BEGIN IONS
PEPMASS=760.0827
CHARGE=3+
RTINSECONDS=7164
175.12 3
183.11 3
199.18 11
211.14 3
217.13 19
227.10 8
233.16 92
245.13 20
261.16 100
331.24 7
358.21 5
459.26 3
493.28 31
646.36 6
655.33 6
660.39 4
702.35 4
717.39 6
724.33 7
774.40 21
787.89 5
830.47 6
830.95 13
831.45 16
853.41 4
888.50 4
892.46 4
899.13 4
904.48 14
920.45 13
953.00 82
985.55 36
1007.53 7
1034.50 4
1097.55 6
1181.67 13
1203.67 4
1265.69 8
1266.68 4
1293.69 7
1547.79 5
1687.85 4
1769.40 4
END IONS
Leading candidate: LFIPFITAGDPVPEVSIELAK plus a sodium ion in place of a proton (+21.982 Da), site not determined
Certainty: 0.90
Protein's organism: Bacillus subtilis
Labelled peaks: 211.14 internal IP, 217.13 internal PF-CO, 227.10 internal PE, 233.16 a2+, 245.13 internal PF, 261.16 b2+, 331.24 y3+, 358.21 internal FIP, 459.26 internal PFIT, 493.28 y9++, 655.33 internal PEVSIE, 660.39 y6+, 774.40 y15++, 830.95 y16++, 831.45 y16++ 13C, 888.50 y8+, 904.48 y17++, 953.00 y18++, 985.55 y9+, 1097.55 b10+, 1181.67 y11+, 1265.69 a12+, 1293.69 b12+, 1547.79 y15+, 1687.85 b16-H2O+

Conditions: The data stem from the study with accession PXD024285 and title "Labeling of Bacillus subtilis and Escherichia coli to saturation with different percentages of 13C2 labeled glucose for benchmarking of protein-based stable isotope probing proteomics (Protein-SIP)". The study covers Escherichia coli and Bacillus subtilis subsp. subtilis 6051-HGW. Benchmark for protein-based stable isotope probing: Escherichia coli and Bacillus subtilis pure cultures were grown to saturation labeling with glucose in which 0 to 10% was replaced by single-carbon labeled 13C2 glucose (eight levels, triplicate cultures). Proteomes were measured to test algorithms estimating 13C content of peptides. The sample: strain: ATCC 6051; material: cells; medium: Bacillus minimal medium with glucose; treatment: glucose-2-13C labeling; dose: 0% 13C2 glucose (natural abundance). Peptides were produced with trypsin as the protease. For these measurements the instrument was Q Exactive Plus and fragmentation was done by HCD.